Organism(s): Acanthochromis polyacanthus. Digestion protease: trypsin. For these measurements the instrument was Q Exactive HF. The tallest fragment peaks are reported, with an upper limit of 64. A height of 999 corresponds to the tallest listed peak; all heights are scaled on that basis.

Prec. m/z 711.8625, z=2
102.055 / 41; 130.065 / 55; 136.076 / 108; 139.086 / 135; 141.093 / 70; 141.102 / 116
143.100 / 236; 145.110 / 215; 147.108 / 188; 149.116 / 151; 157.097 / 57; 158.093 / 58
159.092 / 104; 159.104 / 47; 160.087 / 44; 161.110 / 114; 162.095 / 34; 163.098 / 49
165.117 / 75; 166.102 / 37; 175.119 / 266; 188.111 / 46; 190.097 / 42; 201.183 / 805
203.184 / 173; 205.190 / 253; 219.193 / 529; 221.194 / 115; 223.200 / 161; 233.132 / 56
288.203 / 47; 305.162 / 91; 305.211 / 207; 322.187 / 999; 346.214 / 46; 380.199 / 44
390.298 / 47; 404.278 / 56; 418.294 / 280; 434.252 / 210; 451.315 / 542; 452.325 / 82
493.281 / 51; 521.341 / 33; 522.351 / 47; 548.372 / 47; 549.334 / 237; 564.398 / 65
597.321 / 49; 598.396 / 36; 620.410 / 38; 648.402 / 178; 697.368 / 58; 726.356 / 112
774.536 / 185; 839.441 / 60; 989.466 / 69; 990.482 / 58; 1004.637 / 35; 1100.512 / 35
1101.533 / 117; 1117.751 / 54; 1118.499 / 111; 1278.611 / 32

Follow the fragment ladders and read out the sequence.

The neutral mass calculated from the precursor m/z 711.8625 and charge 2+ is 1421.710 Da.

y series, reading in from the C-terminus, initial value water plus a proton (19.018):
y1 175.119: +156.101 = R
y2 322.187: +147.068 = F
y? 697.368: +375.181 = a stretch that the mass alone does not identify
y? 989.466: +292.098 = a gap consistent with E + Y
Gap between the last y ion and the whole peptide (MH+): 433.25 = E with the terminal +304.21

The b ions, taken from the N-terminus, build up from a proton (1.007):
b1 434.252: +433.245 = E with the terminal +304.21
b2 597.321: +163.069 = Y
b3 726.356: +129.035 = E
b4 839.441: +113.085 = L/I
b6 1101.533: +262.092 = a gap consistent with D + F, or M + M
MH+ minus water minus the last b ion: 303.17 = a gap consistent with F + R

That gives [iTRAQ8plex]-EYEL(262.092 Da)FR; these steps do not settle the rest. I and L are not distinguished.

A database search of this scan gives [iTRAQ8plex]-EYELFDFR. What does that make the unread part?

262.092 = FD (calculated 262.095)
The peptide's calculated mass is 1421.713 Da.

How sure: 99%
Peaks accounted for: y1 = 175.119, y2 = 322.187, y5 = 697.368, y7 = 989.466, b1 = 434.252, b2 = 597.321, b3 = 726.356, b4 = 839.441, b6 = 1101.533, y1-NH3 = 158.093, y2-NH3 = 305.162, immonium E = 102.055, immonium Y = 136.076, tag ion = 305.211